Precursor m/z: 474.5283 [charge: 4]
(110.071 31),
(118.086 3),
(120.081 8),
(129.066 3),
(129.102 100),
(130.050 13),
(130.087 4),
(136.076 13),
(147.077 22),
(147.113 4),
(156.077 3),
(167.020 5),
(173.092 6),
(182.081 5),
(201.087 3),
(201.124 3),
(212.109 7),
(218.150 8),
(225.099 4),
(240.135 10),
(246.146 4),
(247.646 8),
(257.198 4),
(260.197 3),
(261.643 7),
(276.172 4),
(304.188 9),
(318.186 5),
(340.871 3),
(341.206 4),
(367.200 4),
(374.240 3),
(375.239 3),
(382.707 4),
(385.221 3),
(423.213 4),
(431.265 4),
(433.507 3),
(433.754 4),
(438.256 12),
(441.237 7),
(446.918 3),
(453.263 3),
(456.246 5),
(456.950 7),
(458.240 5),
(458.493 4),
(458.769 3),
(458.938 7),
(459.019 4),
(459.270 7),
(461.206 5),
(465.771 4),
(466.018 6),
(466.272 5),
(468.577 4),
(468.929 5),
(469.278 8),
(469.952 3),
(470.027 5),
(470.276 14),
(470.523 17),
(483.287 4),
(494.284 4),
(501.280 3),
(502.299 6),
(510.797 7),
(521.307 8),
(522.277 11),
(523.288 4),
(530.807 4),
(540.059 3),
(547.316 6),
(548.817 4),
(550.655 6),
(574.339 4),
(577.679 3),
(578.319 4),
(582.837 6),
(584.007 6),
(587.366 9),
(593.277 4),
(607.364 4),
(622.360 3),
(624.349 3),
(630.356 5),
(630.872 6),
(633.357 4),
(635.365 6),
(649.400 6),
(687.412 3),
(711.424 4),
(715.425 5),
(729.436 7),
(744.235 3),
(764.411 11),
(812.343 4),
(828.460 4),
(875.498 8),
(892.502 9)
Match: HREVIEKKPEKFKVQ, firm
Modifications: none
Molecular formula: C86H143N25O23
Cleavages seen: 11 of 14
Precursor neutral mass: 1894.084 Da
Explained peaks: immonium H = 110.07, immonium F = 120.08, y1-H2O = 129.07, y1-NH3 = 130.05, y1 = 147.08, b3²⁺ = 212.11, y2 = 246.15, b4²⁺ = 261.64, b5²⁺ = 318.19, b8³⁺ = 340.87, b8³⁺+i = 341.21, y3 = 374.24, int FKV = 375.24, b6²⁺ = 382.71, int REV = 385.22, b3 = 423.21, y7²⁺ = 438.26, b11³⁺ = 458.94, b11³⁺+i = 459.27, precursor-H2O⁴⁺ = 470.03, precursor-NH3⁴⁺ = 470.28, precursor-NH3⁴⁺+i = 470.52, a4 = 494.28, y8²⁺ = 502.30, b8²⁺ = 510.80, y4 = 521.31, b4 = 522.28, b13³⁺ = 550.66, y10-NH3²⁺ = 622.36, y10²⁺ = 630.87, b5 = 635.37, y5 = 649.40, y11²⁺ = 687.41, int PEKFKV = 729.44, b6 = 764.41, y7 = 875.50, b7 = 892.50

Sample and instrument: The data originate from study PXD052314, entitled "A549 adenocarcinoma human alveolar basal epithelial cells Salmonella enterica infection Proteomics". Species in the dataset: Escherichia coli and Homo sapiens. Recorded for this sample: strain: A549; material: cells. The spectra come from peptides that were not subjected to protease digestion. Mass spectrometer: Orbitrap Exploris 480. Fragmentation method: HCD.